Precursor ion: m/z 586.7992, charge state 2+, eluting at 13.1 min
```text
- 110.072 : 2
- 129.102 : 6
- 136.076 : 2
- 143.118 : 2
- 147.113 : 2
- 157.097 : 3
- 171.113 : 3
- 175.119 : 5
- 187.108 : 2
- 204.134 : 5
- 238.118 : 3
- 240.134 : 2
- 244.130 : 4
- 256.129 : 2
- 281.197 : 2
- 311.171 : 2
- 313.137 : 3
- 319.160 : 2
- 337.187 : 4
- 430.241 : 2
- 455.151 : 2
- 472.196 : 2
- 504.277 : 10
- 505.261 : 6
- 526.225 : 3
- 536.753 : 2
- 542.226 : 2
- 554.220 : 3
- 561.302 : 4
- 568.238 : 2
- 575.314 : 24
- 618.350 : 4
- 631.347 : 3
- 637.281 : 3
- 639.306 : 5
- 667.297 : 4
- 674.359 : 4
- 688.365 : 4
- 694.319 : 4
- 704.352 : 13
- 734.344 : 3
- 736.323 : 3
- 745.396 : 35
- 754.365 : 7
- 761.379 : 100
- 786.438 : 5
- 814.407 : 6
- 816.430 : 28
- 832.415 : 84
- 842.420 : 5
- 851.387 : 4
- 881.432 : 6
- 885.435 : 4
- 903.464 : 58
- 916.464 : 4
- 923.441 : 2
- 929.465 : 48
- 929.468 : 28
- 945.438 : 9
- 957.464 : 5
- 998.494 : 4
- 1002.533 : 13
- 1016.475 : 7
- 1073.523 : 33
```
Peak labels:
  129.102 a2
  157.097 b2
  175.119 y1
  238.118 int. SPA-H2O
  244.130 b3
  256.129 int. SPA
  504.277 y4
  575.314 y5
  704.352 y6
  761.379 y7
  814.407 y8-H2O
  832.415 y8
  929.468 y9
  1073.523 y11
Top hit: VGSPAGEASLER (prob. 99%)
Modifications: none
Molecular formula: C48H81N15O19
Precursor mass error: +0.5 ppm
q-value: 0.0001
Measured neutral mass: 1171.584 Da
Residues the ladder does not order: S9-E11

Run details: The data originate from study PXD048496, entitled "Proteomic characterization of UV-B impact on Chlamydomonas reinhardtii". The sample comes from Chlamydomonas reinhardtii. Sample conditions: material: cells, membrane-enriched pellet; treatment: UV-B; time: 16 h; medium: High Salt Medium. Digested with trypsin. Spectra from Q Exactive HF.